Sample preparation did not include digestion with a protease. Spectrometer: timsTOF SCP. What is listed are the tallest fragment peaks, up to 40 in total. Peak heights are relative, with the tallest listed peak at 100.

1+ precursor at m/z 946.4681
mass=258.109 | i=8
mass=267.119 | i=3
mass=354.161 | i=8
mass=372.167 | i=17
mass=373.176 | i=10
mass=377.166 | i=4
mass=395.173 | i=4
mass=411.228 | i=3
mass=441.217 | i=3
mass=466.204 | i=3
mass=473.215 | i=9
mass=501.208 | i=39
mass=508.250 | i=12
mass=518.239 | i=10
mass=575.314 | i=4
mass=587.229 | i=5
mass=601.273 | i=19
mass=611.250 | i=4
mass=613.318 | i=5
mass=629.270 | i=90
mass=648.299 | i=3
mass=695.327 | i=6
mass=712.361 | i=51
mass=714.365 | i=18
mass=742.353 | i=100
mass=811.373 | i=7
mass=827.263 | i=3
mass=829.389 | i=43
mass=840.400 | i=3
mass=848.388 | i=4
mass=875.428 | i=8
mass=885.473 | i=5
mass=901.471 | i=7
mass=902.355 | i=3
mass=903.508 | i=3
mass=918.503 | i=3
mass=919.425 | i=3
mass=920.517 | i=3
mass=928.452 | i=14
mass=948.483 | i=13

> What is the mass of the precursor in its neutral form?
Mass (neutral) 945.461 Da, computed as (m/z − 1.00728) × 1.

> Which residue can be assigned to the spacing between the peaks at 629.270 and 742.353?
The separation is 113.083, consistent with leucine or isoleucine (L/I) at residue mass 113.084.

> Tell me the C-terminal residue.
Valine (V).

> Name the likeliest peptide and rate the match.
AYHEQLSV
Confidence in the match: 0.99

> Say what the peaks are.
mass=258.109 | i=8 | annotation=EQ internal
mass=267.119 | i=3 | annotation=?
mass=354.161 | i=8 | annotation=?
mass=372.167 | i=17 | annotation=b3
mass=373.176 | i=10 | annotation=?
mass=377.166 | i=4 | annotation=?
mass=395.173 | i=4 | annotation=HEQ internal
mass=411.228 | i=3 | annotation=?
mass=441.217 | i=3 | annotation=?
mass=466.204 | i=3 | annotation=?
mass=473.215 | i=9 | annotation=a4
mass=501.208 | i=39 | annotation=b4
mass=508.250 | i=12 | annotation=HEQL internal
mass=518.239 | i=10 | annotation=?
mass=575.314 | i=4 | annotation=y5
mass=587.229 | i=5 | annotation=?
mass=601.273 | i=19 | annotation=a5
mass=611.250 | i=4 | annotation=b5-H2O
mass=613.318 | i=5 | annotation=?
mass=629.270 | i=90 | annotation=b5
mass=648.299 | i=3 | annotation=?
mass=695.327 | i=6 | annotation=y6-NH3
mass=712.361 | i=51 | annotation=y6
mass=714.365 | i=18 | annotation=a6
mass=742.353 | i=100 | annotation=b6
mass=811.373 | i=7 | annotation=b7-H2O
mass=827.263 | i=3 | annotation=?
mass=829.389 | i=43 | annotation=b7
mass=840.400 | i=3 | annotation=?
mass=848.388 | i=4 | annotation=?
mass=875.428 | i=8 | annotation=y7
mass=885.473 | i=5 | annotation=?
mass=901.471 | i=7 | annotation=?
mass=902.355 | i=3 | annotation=?
mass=903.508 | i=3 | annotation=?
mass=918.503 | i=3 | annotation=?
mass=919.425 | i=3 | annotation=?
mass=920.517 | i=3 | annotation=?
mass=928.452 | i=14 | annotation=precursor-H2O
mass=948.483 | i=13 | annotation=?

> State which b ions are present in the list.
b3, b4, b5, b6 and b7.